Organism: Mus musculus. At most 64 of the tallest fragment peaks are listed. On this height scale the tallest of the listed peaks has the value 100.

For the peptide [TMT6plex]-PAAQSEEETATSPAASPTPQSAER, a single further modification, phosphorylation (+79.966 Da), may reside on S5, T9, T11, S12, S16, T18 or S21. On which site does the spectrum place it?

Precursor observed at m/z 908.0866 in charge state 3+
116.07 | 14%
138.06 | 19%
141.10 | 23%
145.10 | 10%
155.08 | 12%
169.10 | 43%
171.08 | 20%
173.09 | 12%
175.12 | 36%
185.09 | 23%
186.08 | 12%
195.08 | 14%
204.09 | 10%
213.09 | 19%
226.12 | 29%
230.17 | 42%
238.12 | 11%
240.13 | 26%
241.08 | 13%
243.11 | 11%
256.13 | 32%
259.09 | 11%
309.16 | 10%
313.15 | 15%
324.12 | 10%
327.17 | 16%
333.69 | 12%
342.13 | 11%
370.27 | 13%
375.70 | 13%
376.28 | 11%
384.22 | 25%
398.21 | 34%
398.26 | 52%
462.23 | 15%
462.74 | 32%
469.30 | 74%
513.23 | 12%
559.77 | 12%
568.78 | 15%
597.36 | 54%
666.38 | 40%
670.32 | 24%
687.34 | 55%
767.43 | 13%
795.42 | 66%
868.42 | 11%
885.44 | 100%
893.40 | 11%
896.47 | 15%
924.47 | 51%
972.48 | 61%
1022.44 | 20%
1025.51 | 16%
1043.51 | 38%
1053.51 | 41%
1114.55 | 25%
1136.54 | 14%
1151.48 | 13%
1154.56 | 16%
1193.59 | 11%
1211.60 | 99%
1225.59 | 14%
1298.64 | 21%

Ion(s) b(6) at 893.40, b(7) at 1022.44 and b(8) at 1151.48: match for S5, no match for T9. For b(6) at 893.40, b(7) at 1022.44 and b(8) at 1151.48, S5 gives a match and placement on T11 gives none. Compatible with b(7) at 1022.44, b(8) at 1151.48 and y(13) at 1298.64: S5. Not compatible: S12. Answer: S5 ([TMT6plex]-PAAQS[Phospho]EEETATSPAASPTPQSAER).

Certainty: near certain
Fragment annotation:
175.12,y(1) +R
462.23,y(4) +SAE
687.34,y(6) +PQ
885.44,y(8) +PT
972.48,y(9) +S
1043.51,y(10) +A
1114.55,y(11) +A
1211.60,y(12) +P
1298.64,y(13) +S
398.26,b(2) +[TMT6plex]-PA
469.30,b(3) +A
597.36,b(4) +Q
893.40,b(6) +S[Phospho]E
1022.44,b(7) +E
1151.48,b(8) +E
670.32,y(6)-NH3
868.42,y(8)-NH3
1025.51,y(10)-H2O
1193.59,y(12)-H2O
666.38,b(5)-H3PO4
795.42,b(6)-H3PO4
924.47,b(7)-H3PO4
1053.51,b(8)-H3PO4
1154.56,b(9)-H3PO4
1225.59,b(10)-H3PO4
370.27,a(2)
141.10,int(PA-CO)
145.10,int(TA-CO)
155.08,int(TA-H2O)
169.10,int(PA)
173.09,int(TA)
185.09,int(SP)
226.12,int(PQ)
238.12,int(SPA-H2O)
240.13,int(PAA)
241.08,int(EE-H2O)
256.13,int(SPA)
259.09,int(EE)
309.16,int(TPQ-H2O)
313.15,int(PQS)
327.17,int(TPQ)
513.23,int(PQSAE)
230.17,whole tag